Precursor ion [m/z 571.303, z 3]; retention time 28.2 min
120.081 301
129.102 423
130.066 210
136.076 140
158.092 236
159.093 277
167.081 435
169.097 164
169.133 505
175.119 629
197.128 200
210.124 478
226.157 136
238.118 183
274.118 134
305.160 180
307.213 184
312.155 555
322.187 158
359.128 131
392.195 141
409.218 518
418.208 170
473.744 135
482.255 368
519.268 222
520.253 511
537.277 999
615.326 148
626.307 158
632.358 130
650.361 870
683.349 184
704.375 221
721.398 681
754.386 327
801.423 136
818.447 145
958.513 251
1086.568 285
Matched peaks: 175.12 (y1), 322.19 (y2), 409.22 (y3), 537.28 (y4), 650.36 (y5), 721.40 (y6), 818.45 (y7), 958.51 (y9), 1086.57 (y11), 226.16 (b2), 683.35 (b6), 754.39 (b7), 158.09 (y1-NH3), 305.16 (y2-NH3), 392.20 (y3-NH3), 519.27 (y4-H2O), 520.25 (y4-NH3), 704.38 (y6-NH3), 801.42 (y7-NH3), 307.21 (b3-H2O), 167.08 (internal-S(-h2o)P), 169.10 (internal-PA), 169.13 (internal-PV-CO), 197.13 (internal-PV), 238.12 (internal-AS(-h2o)P), 312.16 (internal-PVD), 120.08 (imm F), 159.09 (imm W)
Best match: KPVDWGAAS(-h2o)PAIQSFR
Posterior probability: 0.90
Modifications: dehydration on S9; Elemental formula: C79H118N22O21; Calculated mass: 1710.8842 Da; Share of listed intensity explained: 79%; Bond coverage: 11 of 15; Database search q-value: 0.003; Source protein: Gamma-crystallin S (Crygs, O35486); Protein positions: 159-174; Organism: Mus musculus

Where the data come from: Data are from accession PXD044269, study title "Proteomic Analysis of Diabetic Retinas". The biological material was derived from Mus musculus. Recorded for this sample: strain: C57BL/6J; material: retina; extract: global proteome (no glycan enrichment). The protease used was trypsin. Tandem mass spectra were obtained on LTQ Orbitrap Velos by means of HCD fragmentation.